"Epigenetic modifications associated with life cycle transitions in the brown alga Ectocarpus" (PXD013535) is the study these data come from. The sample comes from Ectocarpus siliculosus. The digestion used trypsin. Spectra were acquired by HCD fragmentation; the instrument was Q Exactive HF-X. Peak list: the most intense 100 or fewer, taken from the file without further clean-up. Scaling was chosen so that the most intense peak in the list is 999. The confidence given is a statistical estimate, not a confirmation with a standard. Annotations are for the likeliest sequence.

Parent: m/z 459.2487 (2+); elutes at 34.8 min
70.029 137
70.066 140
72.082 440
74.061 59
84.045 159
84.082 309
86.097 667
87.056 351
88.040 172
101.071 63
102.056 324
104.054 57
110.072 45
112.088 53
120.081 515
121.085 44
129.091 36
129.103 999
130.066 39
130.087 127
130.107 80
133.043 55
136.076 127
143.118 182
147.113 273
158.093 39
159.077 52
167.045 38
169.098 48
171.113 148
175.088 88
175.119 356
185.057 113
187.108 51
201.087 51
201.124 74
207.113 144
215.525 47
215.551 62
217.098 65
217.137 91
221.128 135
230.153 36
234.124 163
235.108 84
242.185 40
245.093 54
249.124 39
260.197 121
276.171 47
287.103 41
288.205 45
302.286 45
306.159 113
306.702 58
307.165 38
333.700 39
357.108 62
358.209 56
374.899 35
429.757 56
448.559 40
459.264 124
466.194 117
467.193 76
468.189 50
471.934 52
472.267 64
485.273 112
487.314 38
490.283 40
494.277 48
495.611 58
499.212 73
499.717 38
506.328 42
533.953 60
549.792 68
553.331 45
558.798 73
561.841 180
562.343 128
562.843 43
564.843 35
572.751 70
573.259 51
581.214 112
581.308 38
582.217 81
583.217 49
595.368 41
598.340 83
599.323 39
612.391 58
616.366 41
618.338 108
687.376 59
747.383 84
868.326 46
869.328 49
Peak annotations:
mz,ion
86.097,imm. L/I
72.082,imm. V
175.119,y(1)
102.056,imm. E
143.118,a(2)
84.045,imm. E-H2O
171.113,b(2)
618.338,y(6)
747.383,y(7)
472.267,y(4)-H2O
104.054,imm. M
112.088,imm. R-NH3
288.205,y(2)
490.283,y(4)
158.093,y(1)-NH3
Proposed sequence: VAEGAAMLR
Certainty: very strong, 99%
Modifications: none
Chemical formula: C38H68N12O12S
Theoretical neutral mass: 916.4800 Da
Explained intensity: 25%
Cleavages seen: 5 of 8
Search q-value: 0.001
Observed mass: 916.483 Da